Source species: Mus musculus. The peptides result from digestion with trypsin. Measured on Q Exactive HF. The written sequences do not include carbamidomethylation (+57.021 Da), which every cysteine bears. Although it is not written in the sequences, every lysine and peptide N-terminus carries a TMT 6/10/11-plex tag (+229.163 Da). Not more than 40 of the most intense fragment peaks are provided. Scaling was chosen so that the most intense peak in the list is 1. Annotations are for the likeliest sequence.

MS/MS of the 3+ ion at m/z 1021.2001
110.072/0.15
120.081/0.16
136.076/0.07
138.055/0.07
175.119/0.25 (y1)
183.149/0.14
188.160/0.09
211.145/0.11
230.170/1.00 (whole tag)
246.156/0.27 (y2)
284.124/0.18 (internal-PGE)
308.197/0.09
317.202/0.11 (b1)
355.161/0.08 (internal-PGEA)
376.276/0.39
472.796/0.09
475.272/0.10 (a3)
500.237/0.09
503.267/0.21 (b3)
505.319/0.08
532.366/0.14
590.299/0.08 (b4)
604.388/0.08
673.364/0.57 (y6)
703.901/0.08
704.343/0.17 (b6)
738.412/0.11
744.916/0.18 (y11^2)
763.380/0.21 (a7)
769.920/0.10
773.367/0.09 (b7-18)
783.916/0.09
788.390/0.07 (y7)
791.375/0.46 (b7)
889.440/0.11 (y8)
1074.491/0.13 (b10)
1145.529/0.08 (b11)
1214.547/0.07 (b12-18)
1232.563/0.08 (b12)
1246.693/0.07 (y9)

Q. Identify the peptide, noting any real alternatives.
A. SGESGGSPGEASILDELKTDLQGEAR [99%]

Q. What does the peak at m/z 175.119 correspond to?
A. The peak at m/z 175.119 is y1: the last residue (R), charge 1+.

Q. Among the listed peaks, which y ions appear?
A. y1, y2, y6, y7, y8, y9 and y11.